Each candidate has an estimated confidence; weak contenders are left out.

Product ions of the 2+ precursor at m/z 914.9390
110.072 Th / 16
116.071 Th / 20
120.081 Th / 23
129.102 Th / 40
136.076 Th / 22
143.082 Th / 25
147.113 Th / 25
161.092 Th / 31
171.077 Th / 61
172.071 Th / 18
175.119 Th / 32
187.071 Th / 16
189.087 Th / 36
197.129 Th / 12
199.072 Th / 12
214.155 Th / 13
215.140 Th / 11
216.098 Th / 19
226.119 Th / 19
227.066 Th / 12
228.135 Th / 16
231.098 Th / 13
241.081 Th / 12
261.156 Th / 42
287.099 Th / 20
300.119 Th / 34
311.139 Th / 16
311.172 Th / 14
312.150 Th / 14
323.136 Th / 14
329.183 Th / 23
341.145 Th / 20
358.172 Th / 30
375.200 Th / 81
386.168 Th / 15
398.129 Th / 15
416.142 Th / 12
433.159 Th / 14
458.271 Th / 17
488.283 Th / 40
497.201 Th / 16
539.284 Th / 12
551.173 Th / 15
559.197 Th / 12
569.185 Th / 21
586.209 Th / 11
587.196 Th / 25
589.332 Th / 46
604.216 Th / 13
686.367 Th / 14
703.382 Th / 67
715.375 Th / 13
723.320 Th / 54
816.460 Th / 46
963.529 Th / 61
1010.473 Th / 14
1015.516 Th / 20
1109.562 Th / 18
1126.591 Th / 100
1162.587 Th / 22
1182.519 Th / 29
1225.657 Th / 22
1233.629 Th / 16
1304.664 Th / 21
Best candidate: STEDGNVYFINTLNNK
P(correct): 99%
PTMs: none
Theoretical neutral mass: 1827.8639 Da
Error: -0.3 ppm
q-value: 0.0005
Measured neutral mass: 1827.863 Da
Order taken from the database: S1-T2, E3-D4, G5-N6
Peaks accounted for:
y1 147.113
y2 261.156
y3 375.200
y4 488.283
y5 589.332
y6 703.382
y7 816.460
y8 963.529
y9 1126.591
y10 1225.657
b2 189.087
b4 433.159
b6 604.216
y1-H2O 129.102
y3-NH3 358.172
y9-NH3 1109.562
b2-H2O 171.077
b3-H2O 300.119
b6-H2O 586.209
b6-NH3 587.196
a2 161.092
int. GN 172.071
int. TL-H2O 197.129
int. TL 215.140
int. NT 216.098
int. IN 228.135
int. TE 231.098
int. DGN 287.099
int. YF 311.139
int. INT-H2O 311.172
int. INT 329.183
int. DGNV 386.168
int. EDGN 416.142
imm(F) 120.081
imm(Y) 136.076

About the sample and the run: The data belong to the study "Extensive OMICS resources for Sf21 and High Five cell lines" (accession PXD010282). Organisms in this study: Spodoptera frugiperda and Trichoplusia ni. Sample conditions: strain: Sf21; material: cells; extract: tryptic peptides, high pH reversed-phase prefractionated; method: MaxQuant Andromeda peak list, HCD FTMS. Proteins were digested with trypsin. These are deconvoluted peaks, so an ion of higher charge, the precursor included, can appear at its 1+ m/z.